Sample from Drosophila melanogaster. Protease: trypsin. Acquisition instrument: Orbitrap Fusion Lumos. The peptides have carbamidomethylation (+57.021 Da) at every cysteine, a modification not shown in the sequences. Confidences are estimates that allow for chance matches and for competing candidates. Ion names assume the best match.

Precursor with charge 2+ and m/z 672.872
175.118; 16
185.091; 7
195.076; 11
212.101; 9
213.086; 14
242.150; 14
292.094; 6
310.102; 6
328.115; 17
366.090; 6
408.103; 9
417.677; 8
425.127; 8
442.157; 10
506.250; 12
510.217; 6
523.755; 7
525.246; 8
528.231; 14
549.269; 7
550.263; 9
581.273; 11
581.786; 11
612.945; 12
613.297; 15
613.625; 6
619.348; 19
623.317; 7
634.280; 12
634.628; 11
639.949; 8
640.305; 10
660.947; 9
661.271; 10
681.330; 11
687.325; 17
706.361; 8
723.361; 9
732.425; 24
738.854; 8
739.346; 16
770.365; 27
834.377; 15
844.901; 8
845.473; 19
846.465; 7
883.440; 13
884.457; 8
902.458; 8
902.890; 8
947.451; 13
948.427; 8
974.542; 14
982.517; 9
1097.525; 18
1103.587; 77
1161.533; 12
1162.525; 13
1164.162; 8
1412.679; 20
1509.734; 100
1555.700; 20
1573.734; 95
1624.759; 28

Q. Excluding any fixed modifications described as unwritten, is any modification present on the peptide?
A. No.

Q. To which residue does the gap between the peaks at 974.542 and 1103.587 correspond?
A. It works out to 129.045, which fits glutamate (E) (residue mass 129.043).

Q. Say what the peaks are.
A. {"y_1": 175.118, "b_2": 242.150, "y_4": 506.250, "y_5": 619.348, "y_6": 732.425, "y_8": 974.542, "y_9": 1103.587}

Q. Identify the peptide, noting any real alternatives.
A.
- LQEELLLTTER, probability 99%
Probable second peptide in the scan: NPDDPDTVDVIM[+15.9949]HM[+15.9949]LDR [z=3] - b_2 212.101, b_4 442.157, y_4 550.263, y_5 687.325, y_9 1161.533, y_13 1573.734